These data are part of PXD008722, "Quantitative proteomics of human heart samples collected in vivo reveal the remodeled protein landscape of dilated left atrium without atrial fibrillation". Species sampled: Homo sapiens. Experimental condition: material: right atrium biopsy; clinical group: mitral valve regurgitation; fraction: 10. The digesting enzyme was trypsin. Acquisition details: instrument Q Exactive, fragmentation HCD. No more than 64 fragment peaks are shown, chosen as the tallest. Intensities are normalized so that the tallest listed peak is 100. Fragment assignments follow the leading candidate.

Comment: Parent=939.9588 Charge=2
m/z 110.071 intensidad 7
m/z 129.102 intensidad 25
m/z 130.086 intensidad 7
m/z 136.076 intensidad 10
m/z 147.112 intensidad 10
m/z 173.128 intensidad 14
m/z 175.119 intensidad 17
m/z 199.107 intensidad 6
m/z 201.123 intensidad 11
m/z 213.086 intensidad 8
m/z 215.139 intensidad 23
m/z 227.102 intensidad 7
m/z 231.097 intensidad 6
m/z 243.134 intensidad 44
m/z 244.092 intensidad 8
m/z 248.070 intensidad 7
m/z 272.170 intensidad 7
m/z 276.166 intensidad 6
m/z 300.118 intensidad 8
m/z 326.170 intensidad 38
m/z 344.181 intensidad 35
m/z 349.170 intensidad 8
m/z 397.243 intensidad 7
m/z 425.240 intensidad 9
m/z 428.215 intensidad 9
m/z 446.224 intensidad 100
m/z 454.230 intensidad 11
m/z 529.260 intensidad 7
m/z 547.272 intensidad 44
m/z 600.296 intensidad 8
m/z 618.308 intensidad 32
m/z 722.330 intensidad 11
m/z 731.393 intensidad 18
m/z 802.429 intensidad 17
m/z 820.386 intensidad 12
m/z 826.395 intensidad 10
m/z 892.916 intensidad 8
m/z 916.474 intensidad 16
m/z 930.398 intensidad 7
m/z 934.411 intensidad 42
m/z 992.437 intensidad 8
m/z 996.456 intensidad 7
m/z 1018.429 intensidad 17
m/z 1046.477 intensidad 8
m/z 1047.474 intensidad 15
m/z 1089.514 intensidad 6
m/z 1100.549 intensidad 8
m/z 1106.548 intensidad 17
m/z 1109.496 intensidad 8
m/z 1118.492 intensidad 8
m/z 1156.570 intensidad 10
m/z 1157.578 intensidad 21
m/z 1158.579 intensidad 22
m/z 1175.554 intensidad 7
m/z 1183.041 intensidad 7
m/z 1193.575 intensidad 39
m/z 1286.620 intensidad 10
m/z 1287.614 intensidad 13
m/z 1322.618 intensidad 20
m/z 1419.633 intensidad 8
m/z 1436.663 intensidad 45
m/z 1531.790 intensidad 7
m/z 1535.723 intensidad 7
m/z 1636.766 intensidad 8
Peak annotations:
y1-H2O 129.10
y1-NH3 130.09
y1 147.11
internal-TV-CO 173.13
internal-TP 199.11
internal-TV 201.12
internal-ET-H2O 213.09
a2 215.14
internal-ET 231.10
b2 243.13
internal-NE 244.09
internal-PSD 300.12
b3-H2O 326.17
b3 344.18
y3 349.17
b4-H2O 425.24
y4-H2O 428.22
y4 446.22
y5-H2O 529.26
y5 547.27
y6-H2O 600.30
y6 618.31
y7 731.39
y8 802.43
y9 916.47
y10-NH3 1089.51
y10 1106.55
y11 1193.58
y12 1322.62
y13-NH3 1419.63
y13 1436.66
y14 1535.72
y15 1636.77
Sequence: IETVNESW(kyn)NALATPSDK, probability 0.90
Mods: oxidation to kynurenine on W8
Formula: C80H127N21O31
Monoisotopic mass: 1877.9007 Da
Mass error: +1.3 ppm
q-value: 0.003
Organism: Homo sapiens
Neutral mass: 1877.903 Da
Order taken from the database: I1-E2, S15-D16